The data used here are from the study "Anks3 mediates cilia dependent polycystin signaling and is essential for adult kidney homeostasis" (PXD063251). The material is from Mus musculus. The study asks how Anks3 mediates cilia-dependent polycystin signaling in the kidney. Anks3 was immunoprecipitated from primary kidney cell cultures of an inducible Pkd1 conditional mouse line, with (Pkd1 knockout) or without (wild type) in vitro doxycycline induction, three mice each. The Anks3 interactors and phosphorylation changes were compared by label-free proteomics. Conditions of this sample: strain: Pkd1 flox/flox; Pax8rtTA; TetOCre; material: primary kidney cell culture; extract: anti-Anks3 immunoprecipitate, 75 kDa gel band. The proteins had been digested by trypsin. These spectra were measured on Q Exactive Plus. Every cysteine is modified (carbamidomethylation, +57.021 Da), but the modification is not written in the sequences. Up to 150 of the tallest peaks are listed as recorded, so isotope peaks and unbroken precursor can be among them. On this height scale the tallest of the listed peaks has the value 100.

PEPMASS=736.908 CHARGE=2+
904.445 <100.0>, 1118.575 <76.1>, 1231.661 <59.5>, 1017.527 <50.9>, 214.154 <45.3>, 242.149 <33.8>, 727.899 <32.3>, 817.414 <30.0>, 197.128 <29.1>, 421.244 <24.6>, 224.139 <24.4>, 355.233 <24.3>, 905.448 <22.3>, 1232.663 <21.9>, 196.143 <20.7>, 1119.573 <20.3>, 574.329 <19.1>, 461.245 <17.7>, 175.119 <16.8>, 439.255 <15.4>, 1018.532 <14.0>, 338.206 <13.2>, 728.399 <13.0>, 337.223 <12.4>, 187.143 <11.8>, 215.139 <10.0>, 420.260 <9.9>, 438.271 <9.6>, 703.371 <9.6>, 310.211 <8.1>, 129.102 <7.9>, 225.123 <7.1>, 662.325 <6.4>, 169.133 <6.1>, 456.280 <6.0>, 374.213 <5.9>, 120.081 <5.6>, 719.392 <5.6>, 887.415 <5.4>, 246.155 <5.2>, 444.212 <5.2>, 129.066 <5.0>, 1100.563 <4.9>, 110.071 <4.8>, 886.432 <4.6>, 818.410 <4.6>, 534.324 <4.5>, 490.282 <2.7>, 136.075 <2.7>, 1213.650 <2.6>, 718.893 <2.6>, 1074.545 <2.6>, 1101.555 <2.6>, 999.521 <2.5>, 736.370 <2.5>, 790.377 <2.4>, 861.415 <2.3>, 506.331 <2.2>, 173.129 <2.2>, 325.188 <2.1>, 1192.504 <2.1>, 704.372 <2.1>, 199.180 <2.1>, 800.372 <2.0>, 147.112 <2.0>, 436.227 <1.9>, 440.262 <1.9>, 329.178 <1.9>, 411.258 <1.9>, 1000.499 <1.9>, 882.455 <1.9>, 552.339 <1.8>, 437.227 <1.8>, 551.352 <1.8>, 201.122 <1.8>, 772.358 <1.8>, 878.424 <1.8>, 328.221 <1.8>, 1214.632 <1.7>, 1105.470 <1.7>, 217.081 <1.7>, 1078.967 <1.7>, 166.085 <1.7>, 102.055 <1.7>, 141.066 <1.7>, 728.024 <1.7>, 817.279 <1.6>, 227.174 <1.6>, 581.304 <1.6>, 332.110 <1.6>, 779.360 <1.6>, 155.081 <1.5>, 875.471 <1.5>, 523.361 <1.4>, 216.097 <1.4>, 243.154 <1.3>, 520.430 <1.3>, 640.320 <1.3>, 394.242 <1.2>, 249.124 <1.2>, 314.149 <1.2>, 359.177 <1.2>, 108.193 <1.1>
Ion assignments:
102.06	immonium E
173.13	internal LS-CO
175.12	y1
187.14	internal LT-CO
197.13	internal LT-H2O
199.18	internal LL-CO
201.12	internal LS
214.15	a2
215.14	internal LT
216.10	internal SQ
224.14	b2-H2O
225.12	b2-NH3
227.17	internal LL
242.15	b2
243.15	b2 iso1
246.16	y2
310.21	internal LLT-H2O
328.22	internal LLT
329.18	internal LSQ
337.22	b3-H2O
338.21	b3-NH3
355.23	b3
374.21	y3
438.27	b4-H2O
439.26	b4-NH3
440.26	b4-NH3 iso1
456.28	b4
461.25	y4
551.35	b5-H2O
552.34	b5-NH3
574.33	y5
703.37	y6
704.37	y6 iso1
727.90	parent-H2O++
728.40	parent-H2O++ iso1
817.41	y7
882.46	b8-NH3
886.43	y8-H2O
887.42	y8-NH3
904.45	y8
905.45	y8 iso1
999.52	y9-H2O
1000.50	y9-NH3
1017.53	y9
1018.53	y9 iso1
1100.56	y10-H2O
1118.58	y10
1119.57	y10 iso1
1213.65	y11-H2O
1214.63	y11-NH3
1231.66	y11
1232.66	y11 iso1
Candidate: QLLTLSNELSQAR
Match confidence: 99%
PTMs: none | Elemental formula: C62H109N19O22 | Intensity explained: 82% | Stretches of unproven order: Q1-L2